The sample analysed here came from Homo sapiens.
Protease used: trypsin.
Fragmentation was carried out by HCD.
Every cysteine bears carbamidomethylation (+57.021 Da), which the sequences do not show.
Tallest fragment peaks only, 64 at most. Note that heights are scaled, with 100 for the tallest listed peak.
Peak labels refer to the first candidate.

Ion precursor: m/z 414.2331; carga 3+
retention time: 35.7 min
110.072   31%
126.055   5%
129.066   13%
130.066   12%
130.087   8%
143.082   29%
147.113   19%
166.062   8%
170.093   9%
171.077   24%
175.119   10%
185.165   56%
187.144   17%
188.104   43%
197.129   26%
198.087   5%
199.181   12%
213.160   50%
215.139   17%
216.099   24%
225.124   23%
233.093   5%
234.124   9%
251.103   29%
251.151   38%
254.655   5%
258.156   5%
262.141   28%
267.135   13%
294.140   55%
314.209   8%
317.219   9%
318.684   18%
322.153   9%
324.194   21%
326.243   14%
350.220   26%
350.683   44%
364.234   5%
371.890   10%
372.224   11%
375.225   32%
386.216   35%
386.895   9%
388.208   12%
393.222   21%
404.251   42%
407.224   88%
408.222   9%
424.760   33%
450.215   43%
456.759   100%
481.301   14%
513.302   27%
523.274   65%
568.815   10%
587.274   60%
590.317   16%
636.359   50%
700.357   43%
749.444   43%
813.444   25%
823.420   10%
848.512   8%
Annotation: 175.119 (y1) | 322.153 (y2) | 450.215 (y3) | 587.274 (y4) | 294.140 (y4++) | 700.357 (y5) | 350.683 (y5++) | 813.444 (y6) | 407.224 (y6++) | 456.759 (y7++) | 513.302 (y8++) | 216.099 (b2) | 258.156 (y2-CH4SO) | 386.216 (y3-CH4SO) | 523.274 (y4-CH4SO) | 262.141 (y4-CH4SO++) | 636.359 (y5-CH4SO) | 318.684 (y5-CH4SO++) | 749.444 (y6-CH4SO) | 375.225 (y6-CH4SO++) | 848.512 (y7-CH4SO) | 424.760 (y7-CH4SO++) | 481.301 (y8-CH4SO++) | 198.087 (b2-H2O) | 188.104 (a2) | 314.209 (internal TLV) | 326.243 (internal LVL) | 364.234 (internal LLH) | 110.072 (immonium H)
Possible peptides: {"NTLVLLHQM(+15.99)R": "almost certain"}
Modifications: oxidation on M9
Formula: C53H93N17O15S
Calculated monoisotopic mass: 1239.6758 Da
Intensity explained: 60%
Bond coverage: 8 of 9
Source protein: Interferon omega-1 (IFNW1, P05000)
Location: 36-45
Stretches of unproven order: N1-T2